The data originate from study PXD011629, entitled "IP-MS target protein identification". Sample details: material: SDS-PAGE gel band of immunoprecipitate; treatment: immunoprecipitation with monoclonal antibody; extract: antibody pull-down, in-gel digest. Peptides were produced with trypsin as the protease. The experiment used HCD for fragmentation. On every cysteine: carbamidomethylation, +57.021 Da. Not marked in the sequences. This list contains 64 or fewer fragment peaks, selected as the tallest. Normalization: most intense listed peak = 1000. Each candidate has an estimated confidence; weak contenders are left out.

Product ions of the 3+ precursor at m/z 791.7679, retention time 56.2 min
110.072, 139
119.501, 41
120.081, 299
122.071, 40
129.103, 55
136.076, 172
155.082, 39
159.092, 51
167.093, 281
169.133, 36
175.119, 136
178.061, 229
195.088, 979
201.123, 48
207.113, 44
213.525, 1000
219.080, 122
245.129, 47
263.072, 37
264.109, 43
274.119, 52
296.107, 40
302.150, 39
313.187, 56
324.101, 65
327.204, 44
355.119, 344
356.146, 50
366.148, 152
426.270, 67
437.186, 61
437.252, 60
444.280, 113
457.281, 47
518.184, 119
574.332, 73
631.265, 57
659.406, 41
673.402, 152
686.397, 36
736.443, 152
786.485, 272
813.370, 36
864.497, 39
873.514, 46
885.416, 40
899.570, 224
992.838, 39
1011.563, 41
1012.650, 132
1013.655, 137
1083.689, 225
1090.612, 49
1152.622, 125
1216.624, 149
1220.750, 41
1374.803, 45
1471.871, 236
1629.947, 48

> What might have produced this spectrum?
1. GHCYLLSAPGPHALLLVTQLGR (0.99)

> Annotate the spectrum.
110.072 imm H, 136.076 imm Y, 155.082 int. PG, 167.093 a2, 175.119 y1, 178.061 b3^2, 195.088 b2, 201.123 int. LS, 296.107 int. CY-CO, 324.101 int. CY, 355.119 b3, 437.186 int. CYL, 518.184 b4, 574.332 y5, 631.265 b5, 659.406 y12^2, 673.402 y6, 736.443 y14^2, 786.485 y7, 813.370 b7-H2O, 899.570 y8, 1012.650 y9, 1013.655 y9 iso1, 1083.689 y10, 1220.750 y11, 1471.871 y14, 1629.947 y16

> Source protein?
GTPase IMAP family member 1 (GIMAP1, Q8WWP7, Homo sapiens), residues 102 to 123.

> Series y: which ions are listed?
y1, y5, y6, y7, y8, y9, y10, y11, y12, y14 and y16.

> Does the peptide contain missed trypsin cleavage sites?
There are none.

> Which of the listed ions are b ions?
b2, b3, b4 and b5.